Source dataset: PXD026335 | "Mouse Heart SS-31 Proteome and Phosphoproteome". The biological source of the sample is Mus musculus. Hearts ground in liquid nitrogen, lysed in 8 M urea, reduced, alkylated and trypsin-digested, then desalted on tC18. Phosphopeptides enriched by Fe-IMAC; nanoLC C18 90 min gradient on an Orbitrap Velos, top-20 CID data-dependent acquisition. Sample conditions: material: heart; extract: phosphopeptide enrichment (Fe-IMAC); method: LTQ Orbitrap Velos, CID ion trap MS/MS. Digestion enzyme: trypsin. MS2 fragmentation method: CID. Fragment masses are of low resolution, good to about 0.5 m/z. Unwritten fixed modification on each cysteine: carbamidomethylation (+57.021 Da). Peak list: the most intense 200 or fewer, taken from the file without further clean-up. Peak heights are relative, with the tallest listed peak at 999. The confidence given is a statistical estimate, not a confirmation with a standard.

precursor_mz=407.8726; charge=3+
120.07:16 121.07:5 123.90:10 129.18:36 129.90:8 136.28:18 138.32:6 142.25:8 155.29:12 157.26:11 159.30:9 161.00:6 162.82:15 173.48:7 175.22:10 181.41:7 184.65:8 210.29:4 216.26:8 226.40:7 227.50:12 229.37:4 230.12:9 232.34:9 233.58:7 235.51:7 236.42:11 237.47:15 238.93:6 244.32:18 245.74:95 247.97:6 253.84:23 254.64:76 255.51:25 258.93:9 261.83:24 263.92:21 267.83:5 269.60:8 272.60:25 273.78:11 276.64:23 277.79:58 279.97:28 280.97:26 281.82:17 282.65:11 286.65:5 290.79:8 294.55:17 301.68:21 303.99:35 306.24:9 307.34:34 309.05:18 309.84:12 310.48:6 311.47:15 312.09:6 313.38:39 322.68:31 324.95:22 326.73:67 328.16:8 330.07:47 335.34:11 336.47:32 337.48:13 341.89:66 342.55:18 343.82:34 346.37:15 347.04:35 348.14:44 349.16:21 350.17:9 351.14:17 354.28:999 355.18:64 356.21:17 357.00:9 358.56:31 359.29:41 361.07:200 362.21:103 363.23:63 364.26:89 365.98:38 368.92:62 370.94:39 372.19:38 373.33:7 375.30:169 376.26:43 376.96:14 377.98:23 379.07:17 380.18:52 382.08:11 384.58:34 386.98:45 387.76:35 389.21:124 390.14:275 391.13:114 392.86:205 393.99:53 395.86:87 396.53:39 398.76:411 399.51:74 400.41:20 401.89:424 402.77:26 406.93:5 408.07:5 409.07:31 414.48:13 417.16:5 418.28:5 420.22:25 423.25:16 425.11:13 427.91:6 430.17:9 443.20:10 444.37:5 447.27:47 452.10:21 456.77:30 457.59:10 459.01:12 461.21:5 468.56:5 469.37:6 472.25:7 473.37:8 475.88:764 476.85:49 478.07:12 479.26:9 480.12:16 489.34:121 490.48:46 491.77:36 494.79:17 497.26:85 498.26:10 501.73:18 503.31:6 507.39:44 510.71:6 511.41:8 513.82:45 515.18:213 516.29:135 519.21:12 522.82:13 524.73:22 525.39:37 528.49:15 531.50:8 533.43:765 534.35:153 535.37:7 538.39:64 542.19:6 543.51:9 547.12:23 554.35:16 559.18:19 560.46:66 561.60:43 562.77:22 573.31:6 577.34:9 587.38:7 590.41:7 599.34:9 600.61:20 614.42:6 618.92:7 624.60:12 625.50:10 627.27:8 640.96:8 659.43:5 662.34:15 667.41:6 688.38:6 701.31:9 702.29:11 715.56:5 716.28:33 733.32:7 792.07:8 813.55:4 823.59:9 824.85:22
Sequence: (+27.99)-KDGADFAKWR, probability 65%
Neutral mass: 1220.596 Da
Peak identities:
| m/z | ion |
|---|---|
| 354.28 | y5++ |
| 361.07 | y2 |
| 401.89 | parent-H2O+++ |
| 475.88 | y8++ |
| 489.34 | y3 |
| 490.48 | y3 iso1 |
| 497.26 | b5-H2O |
| 498.26 | b5-H2O iso1 |
| 515.18 | b5 |
| 533.43 | y9++ |
| 560.46 | y4 |